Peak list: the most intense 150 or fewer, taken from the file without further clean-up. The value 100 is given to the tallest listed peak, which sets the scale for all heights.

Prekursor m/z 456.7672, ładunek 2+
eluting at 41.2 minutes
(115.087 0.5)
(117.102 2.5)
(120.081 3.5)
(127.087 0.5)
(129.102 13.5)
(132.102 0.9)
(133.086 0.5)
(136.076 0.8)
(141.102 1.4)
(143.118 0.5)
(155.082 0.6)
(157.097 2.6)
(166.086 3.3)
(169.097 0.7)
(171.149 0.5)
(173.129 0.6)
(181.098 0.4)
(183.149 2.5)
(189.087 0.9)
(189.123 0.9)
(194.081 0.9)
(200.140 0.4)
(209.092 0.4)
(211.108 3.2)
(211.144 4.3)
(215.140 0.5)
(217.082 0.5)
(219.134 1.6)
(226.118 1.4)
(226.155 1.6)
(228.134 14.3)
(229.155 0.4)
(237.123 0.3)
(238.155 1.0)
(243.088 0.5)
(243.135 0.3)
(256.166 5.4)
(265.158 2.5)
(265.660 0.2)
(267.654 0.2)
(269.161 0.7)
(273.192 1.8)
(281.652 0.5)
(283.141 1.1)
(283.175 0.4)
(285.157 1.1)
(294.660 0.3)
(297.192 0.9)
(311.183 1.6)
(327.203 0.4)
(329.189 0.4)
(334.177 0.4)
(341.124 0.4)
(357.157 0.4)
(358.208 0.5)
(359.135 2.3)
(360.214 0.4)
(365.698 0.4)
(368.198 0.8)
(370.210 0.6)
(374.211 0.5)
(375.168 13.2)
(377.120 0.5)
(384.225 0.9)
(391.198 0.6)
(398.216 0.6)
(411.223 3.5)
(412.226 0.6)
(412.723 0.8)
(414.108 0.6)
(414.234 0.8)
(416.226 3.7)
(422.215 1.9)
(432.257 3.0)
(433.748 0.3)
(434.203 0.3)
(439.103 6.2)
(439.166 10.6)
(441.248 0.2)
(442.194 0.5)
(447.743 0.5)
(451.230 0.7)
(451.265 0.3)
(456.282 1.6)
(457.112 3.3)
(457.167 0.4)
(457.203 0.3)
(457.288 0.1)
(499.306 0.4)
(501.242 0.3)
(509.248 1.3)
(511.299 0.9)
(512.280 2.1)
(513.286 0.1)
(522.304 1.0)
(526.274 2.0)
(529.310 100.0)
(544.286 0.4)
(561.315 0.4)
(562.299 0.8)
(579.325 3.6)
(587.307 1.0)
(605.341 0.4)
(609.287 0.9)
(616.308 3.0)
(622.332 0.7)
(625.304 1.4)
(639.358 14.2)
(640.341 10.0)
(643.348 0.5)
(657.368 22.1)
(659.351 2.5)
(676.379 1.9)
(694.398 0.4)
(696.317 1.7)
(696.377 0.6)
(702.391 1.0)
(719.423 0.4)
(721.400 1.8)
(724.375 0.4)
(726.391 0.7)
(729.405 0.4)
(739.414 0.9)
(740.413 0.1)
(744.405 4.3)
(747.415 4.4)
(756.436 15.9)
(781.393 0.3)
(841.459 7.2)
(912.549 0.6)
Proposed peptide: GVVQPGRSL (99%)
Cleavages seen: 6 of 8; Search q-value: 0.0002; Precursor neutral mass: 911.520 Da; Residues whose order the peaks leave open: G1-V2, G6-R7
Ions assigned: internal-PG-CO = 127.09, a2 = 129.10, y1 = 132.10, internal-PG = 155.08, b2 = 157.10, internal-VQ-CO = 200.14, y2 = 219.13, internal-QP = 226.12, internal-VQ = 228.13, b3-H2O = 238.16, b3 = 256.17, y5++ = 265.16, y5++ 13C = 265.66, internal-QPG = 283.14, internal-PGR = 311.18, internal-VVQ = 327.20, y6++ = 329.19, y3-NH3 = 358.21, y7-NH3++ = 370.21, b4 = 384.23, internal-PGRS = 398.22, y4 = 432.26, y5-H2O = 511.30, y5-NH3 = 512.28, y5-NH3 13C = 513.29, y5 = 529.31, y6-H2O = 639.36, y6-NH3 = 640.34, y6 = 657.37, b7 = 694.40, y7-NH3 = 739.41, y7-NH3 13C = 740.41, y7 = 756.44

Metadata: Organism of origin: Homo sapiens. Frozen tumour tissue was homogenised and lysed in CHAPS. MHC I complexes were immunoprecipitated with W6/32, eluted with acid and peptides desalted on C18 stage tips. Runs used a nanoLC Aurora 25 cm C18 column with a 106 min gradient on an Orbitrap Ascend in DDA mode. Conditions of this sample: material: primary tumor tissue (colon); clinical group: colorectal adenocarcinoma; extract: HLA class I peptides (W6/32 immunoprecipitation). Peptides analyzed as is, no protease digest. The mass spectrometer used for acquisition was Orbitrap Ascend.